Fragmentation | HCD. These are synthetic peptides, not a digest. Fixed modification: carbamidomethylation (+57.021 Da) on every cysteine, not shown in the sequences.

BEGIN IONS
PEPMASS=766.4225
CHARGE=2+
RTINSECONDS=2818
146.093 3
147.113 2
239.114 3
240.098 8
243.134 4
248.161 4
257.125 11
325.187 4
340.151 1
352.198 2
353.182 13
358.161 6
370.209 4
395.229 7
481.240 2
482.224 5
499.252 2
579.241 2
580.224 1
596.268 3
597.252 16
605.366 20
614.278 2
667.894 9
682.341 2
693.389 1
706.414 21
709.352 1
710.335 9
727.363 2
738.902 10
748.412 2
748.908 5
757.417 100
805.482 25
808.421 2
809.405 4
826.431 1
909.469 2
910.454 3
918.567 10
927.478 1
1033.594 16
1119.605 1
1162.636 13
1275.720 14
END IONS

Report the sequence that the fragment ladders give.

The precursor ion at m/z 766.4225 carries charge 2+, so its neutral mass is 1530.830 Da.

The y series is read from the C-terminus and starts from water plus a proton (19.018):
y1 147.113: +128.095 = K
y2 248.161: +101.048 = T
y3 395.229: +147.068 = F
y5 605.366: +210.137 = a gap that may be L/I + P (this step gives no order)
y6 706.414: +101.048 = T
y7 805.482: +99.068 = V
y8 918.567: +113.085 = L/I
y9 1033.594: +115.027 = D
y10 1162.636: +129.042 = E
y11 1275.720: +113.084 = L/I
Subtracting the last y ion from MH+: 256.12 = a mass that would fit Q + Q

Start at 1.007 (a proton) and follow the b series from the N-terminus:
b2 257.125: +256.118 = a mass that would fit Q + Q
b3 370.209: +113.084 = L/I
b4 499.252: +129.043 = E
b5 614.278: +115.026 = D
b6 727.363: +113.085 = L/I
b7 826.431: +99.068 = V
b8 927.478: +101.047 = T

That gives <256.118>LEDLVT<210.137>FTK; these steps do not settle the rest. L is written for L/I.

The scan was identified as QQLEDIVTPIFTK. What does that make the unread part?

256.118 = QQ (calculated 256.117)
210.137 = PI (calculated 210.137)
The peptide's calculated mass is 1530.829 Da.

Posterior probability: 0.99
Fragment annotation: {"147.113": "y1", "239.114": "b2-H2O", "240.098": "b2-NH3", "243.134": "internal-LE", "248.161": "y2", "257.125": "b2", "340.151": "internal-LED-H2O", "352.198": "b3-H2O", "353.182": "b3-NH3", "358.161": "internal-LED", "370.209": "b3", "395.229": "y3", "481.240": "b4-H2O", "482.224": "b4-NH3", "499.252": "b4", "596.268": "b5-H2O", "597.252": "b5-NH3", "605.366": "y5", "614.278": "b5", "693.389": "y12-H2O++", "706.414": "y6", "709.352": "b6-H2O", "710.335": "b6-NH3", "727.363": "b6", "757.417": "parent-H2O++", "805.482": "y7", "808.421": "b7-H2O", "809.405": "b7-NH3", "826.431": "b7", "909.469": "b8-H2O", "910.454": "b8-NH3", "918.567": "y8", "927.478": "b8", "1033.594": "y9", "1119.605": "b10-H2O", "1162.636": "y10", "1275.720": "y11"}